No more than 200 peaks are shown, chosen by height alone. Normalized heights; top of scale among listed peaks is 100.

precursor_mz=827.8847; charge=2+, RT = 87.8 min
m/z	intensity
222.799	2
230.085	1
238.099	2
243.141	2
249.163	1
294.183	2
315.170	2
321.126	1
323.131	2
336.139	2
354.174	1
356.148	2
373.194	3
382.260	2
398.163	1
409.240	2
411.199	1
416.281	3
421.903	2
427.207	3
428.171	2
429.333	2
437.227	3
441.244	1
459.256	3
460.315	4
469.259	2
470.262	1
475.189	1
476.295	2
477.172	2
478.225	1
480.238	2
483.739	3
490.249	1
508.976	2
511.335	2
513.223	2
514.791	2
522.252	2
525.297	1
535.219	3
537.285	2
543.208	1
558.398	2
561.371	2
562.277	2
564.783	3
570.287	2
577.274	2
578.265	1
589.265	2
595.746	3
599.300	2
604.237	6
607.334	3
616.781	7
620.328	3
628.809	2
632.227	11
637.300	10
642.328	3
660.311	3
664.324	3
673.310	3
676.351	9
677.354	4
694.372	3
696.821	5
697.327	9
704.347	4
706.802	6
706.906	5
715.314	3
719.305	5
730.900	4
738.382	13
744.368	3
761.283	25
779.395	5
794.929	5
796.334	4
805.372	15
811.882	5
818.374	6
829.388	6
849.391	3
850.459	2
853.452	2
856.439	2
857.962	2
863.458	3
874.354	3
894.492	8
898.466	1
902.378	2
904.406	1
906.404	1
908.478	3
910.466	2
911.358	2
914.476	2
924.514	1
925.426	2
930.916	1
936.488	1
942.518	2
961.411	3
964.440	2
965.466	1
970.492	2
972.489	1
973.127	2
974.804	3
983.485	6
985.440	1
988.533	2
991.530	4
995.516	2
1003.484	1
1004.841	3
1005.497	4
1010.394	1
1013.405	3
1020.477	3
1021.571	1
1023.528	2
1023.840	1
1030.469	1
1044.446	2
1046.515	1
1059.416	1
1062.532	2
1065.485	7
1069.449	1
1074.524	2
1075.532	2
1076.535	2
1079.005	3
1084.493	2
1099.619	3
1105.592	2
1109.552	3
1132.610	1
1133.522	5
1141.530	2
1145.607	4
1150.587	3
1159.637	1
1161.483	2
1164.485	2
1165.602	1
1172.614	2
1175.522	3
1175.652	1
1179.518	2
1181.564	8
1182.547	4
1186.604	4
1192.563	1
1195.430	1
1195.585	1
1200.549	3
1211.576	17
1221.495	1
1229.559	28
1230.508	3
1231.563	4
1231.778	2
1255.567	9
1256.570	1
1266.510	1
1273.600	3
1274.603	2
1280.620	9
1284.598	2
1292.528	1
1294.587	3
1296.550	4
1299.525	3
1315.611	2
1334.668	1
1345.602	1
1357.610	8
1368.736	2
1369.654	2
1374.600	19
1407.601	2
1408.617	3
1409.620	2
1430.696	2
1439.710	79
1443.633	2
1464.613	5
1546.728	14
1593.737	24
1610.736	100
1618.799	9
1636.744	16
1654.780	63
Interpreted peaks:
  460.315 y4
  694.372 y6 +SM[Oxidation]
  894.492 y8 +IS
  1023.528 y9 +E
  1273.600 y11 +PE[Cation:Al]
  637.300 y11++
  632.227 b5
  761.283 b6 +E
  874.354 b7 +I
  1195.430 b10 +SSM[Oxidation]
  1407.601 b12 +VL
  1255.567 y11-H2O
  354.174 a3
  604.237 a5
  1256.570 y11-H2O isotope
  1274.603 y11 isotope
Plausible peptides:
#1 AFYPEEISSM[Oxidation]VLTK with an aluminium ion in place of three protons (+23.958 Da) (unlocalised) - 0.40
Observed mass: 1653.755 Da

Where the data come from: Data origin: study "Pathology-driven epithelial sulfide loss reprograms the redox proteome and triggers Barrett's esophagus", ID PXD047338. The sample comes from Homo sapiens. The sample: material: esophageal biopsy. Proteolysis: trypsin. Instrument for these spectra: timsTOF Pro 2.